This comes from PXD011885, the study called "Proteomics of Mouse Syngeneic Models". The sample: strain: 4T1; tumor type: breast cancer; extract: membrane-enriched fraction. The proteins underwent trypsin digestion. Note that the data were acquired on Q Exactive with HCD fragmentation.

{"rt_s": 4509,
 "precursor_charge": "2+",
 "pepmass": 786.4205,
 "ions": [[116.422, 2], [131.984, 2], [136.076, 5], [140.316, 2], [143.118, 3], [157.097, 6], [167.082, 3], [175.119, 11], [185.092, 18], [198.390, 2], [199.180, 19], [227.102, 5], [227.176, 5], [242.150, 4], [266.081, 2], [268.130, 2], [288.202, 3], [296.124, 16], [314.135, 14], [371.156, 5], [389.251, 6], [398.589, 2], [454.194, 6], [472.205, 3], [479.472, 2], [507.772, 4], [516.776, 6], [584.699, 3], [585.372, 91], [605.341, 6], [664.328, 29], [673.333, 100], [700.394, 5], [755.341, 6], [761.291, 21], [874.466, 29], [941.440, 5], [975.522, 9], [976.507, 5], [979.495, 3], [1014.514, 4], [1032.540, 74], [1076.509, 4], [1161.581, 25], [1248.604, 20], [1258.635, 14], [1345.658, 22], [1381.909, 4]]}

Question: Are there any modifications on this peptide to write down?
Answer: Negative.

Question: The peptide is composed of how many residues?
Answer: 15 residues long.

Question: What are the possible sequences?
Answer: LLPSEGTSSDPVTLR
P(correct): 99%
Other candidates: none close

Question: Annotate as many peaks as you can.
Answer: int PS-CO 157.097, int PS-H2O 167.082, y1 175.119, int PS 185.092, a2 199.180, b2 227.176, y2 288.202, int PSE-H2O 296.124, int PSE 314.135, int PSEG 371.156, y3 389.251, int PSEGT 472.205, y10-H2O 2+ 507.772, y10 2+ 516.776, y5 585.372, y13-H2O 2+ 664.328, y13 2+ 673.333, y6 700.394, y8 874.466, y9 975.522, y10-H2O 1014.514, y10 1032.540, y11 1161.581, y12 1248.604, y13 1345.658

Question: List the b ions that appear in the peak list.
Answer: b2.

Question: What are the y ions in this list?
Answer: y1, y2, y3, y5, y6, y8, y9, y10, y11, y12 and y13.

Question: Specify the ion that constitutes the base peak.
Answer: The peak at m/z 673.333 is assigned to y13 2+, which represents the last 13 residues (PSEGTSSDPVTLR), charge 2+.